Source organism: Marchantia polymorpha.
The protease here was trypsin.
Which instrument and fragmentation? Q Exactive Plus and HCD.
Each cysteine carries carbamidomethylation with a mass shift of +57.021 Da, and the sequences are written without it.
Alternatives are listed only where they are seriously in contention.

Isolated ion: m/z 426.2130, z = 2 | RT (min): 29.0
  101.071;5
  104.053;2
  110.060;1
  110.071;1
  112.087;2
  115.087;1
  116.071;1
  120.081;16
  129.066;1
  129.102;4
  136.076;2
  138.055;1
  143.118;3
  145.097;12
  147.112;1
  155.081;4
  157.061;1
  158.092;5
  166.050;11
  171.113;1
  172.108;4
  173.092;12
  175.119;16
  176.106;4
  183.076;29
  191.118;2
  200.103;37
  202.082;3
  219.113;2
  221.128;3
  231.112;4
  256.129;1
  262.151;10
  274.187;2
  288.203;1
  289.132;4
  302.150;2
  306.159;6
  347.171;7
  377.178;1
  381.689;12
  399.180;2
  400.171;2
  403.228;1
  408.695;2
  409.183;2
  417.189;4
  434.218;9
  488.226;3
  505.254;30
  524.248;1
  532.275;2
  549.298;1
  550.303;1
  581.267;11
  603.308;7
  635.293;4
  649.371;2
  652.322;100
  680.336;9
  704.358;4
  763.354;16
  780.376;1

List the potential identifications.
AQFAQMR
P(correct): 99%

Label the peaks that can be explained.
101.071 immonium Q
104.053 immonium M
112.087 immonium R-NH3
120.081 immonium F
158.092 y_1-NH3
172.108 a_2
175.119 y_1
183.076 b_2-NH3
191.118 FA-CO internal
200.103 b_2
219.113 FA internal
289.132 y_2-NH3
306.159 y_2
347.171 b_3
417.189 y_3-NH3
434.218 y_3
488.226 y_4-NH3
505.254 y_4
635.293 y_5-NH3
652.322 y_5
763.354 y_6-NH3
780.376 y_6

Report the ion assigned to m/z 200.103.
The signal at m/z 200.103 corresponds to b_2, namely the first 2 residues (AQ), charge 1+.

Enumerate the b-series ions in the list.
b2 and b3.

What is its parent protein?
Polyadenylate-binding protein (AXG93_2958s1340, A0A176VFN0), residues 642 to 648 (other genes whose proteins hold it: 1).